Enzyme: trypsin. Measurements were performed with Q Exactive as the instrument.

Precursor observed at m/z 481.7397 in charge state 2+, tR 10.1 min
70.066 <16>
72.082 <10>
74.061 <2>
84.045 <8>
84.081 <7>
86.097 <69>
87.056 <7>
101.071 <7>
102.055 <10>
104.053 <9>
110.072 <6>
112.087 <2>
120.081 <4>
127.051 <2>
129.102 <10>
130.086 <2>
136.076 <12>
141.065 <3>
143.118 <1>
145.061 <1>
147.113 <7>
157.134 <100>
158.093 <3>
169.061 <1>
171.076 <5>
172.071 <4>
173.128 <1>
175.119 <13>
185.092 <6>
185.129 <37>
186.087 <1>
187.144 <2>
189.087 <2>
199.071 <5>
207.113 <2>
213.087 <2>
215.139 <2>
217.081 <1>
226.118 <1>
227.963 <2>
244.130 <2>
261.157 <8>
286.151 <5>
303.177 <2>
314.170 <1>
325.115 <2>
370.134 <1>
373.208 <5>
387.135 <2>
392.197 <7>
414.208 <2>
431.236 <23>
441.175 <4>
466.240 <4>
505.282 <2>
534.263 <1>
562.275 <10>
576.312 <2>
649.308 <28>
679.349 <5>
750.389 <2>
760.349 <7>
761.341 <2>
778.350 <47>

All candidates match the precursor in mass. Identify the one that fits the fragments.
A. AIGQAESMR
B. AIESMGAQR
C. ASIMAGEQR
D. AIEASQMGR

B
Compare the matched b and y ions: 3 for A, 8 for B, 2 for C and 5 for D.

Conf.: 0.99
Ion assignments: immonium E-H2O = 84.045, immonium L/I = 86.097, immonium Q = 101.071, immonium E = 102.055, immonium M = 104.053, immonium R-NH3 = 112.087, a2 = 157.134, y1-NH3 = 158.093, y1 = 175.119, b2 = 185.129, internal ES-CO = 189.087, internal ES-H2O = 199.071, internal ES = 217.081, y2-NH3 = 286.151, y2 = 303.177, b3 = 314.170, y4-NH3 = 414.208, y4 = 431.236, y5 = 562.275, y6 = 649.308, y7 = 778.350